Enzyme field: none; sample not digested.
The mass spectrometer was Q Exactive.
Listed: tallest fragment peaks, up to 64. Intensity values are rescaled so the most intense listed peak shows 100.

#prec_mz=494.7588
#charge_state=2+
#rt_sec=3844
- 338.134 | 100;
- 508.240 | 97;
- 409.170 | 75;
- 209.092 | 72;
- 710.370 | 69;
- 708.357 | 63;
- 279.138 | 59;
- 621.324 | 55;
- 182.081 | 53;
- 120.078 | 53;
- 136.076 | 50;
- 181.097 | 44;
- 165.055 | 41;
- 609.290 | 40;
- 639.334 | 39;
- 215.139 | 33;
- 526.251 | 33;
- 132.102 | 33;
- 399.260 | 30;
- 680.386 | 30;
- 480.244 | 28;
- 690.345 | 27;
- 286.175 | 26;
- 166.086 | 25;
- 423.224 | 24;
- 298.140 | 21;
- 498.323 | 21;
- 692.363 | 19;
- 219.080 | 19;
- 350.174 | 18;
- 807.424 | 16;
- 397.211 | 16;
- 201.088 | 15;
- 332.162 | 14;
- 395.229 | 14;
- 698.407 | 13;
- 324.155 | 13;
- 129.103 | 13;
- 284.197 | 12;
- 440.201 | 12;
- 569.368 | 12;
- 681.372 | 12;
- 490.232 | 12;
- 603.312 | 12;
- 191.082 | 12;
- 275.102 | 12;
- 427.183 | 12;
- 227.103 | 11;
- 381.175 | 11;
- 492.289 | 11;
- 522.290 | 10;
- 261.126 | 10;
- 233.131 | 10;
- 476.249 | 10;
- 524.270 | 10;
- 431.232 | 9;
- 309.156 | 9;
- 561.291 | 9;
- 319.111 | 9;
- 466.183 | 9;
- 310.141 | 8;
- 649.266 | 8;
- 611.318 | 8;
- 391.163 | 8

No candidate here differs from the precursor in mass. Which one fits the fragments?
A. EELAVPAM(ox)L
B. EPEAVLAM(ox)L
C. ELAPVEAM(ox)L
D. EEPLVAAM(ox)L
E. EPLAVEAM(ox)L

B

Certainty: almost certain
Marked peaks: {"132.102": "y1", "279.138": "y2", "350.174": "y3", "227.103": "b2", "427.183": "b4", "526.251": "b5", "639.334": "b6", "710.370": "b7", "215.139": "y2-CH4SO", "261.126": "y2-H2O", "286.175": "y3-CH4SO", "332.162": "y3-H2O", "399.260": "y4-CH4SO", "569.368": "y6-CH4SO", "698.407": "y7-CH4SO", "209.092": "b2-H2O", "338.134": "b3-H2O", "409.170": "b4-H2O", "508.240": "b5-H2O", "621.324": "b6-H2O", "692.363": "b7-H2O", "201.088": "int. EA", "219.080": "int. AM(ox)", "284.197": "int. AVL", "298.140": "int. PEA", "397.211": "int. PEAV", "431.232": "int. VLAM(ox)"}